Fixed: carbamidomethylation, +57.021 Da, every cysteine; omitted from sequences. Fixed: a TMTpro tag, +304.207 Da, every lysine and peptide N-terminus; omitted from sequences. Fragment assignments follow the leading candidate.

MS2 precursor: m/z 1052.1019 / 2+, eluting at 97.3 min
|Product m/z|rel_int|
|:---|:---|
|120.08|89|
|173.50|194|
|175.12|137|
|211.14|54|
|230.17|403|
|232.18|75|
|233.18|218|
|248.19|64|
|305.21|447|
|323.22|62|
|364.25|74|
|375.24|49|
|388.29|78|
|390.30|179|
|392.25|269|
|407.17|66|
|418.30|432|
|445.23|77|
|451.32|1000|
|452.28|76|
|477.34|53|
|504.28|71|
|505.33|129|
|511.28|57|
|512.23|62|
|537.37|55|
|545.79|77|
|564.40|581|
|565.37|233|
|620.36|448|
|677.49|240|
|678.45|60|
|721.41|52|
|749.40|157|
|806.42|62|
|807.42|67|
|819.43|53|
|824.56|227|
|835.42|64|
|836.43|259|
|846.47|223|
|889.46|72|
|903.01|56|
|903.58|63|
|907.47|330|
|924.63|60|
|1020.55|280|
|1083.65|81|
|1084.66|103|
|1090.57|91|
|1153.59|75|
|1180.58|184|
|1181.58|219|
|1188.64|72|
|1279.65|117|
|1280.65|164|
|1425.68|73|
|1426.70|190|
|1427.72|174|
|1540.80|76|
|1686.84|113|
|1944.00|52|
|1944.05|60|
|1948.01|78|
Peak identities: y1 +K 451.32; y2 +L 564.40; y3 +I 677.49; y4 +F 824.56; y6 +CV 1083.65; b1 +S 392.25; b2 +L 505.33; b3 +D 620.36; b4 +E 749.40; b5 +S 836.43; b6 +A 907.47; b7 +L 1020.55; b8 +C 1180.58; b9 +V 1279.65; b6-H2O 889.46; a1 364.25; a2 477.34; a4 721.41; int. CVF 407.17; F immonium 120.08; cleaved tag 305.21; y6+i 1084.66; b8+i 1181.58; b9+i 1280.65
Candidate: SLDESALCVFILK (99%)
Modifications: only the fixed ones | Calculated monoisotopic mass: 2102.1943 Da | Mass error: -2.4 ppm | Matched intensity: 56% | Organism: Rattus norvegicus | Observed mass: 2102.189 Da
Looks chimeric with: LFIGGLSFETTEESLR/2 at m/z 1052.06, with y1 175.12; y3 375.24; y4 504.28; b2 565.37; b3 678.45; y7 835.42; y13 1425.68

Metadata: Origin (species): Rattus norvegicus. Recorded for this sample: material: whole brain. The protease used was trypsin. Run on Orbitrap Fusion, fragmented with HCD.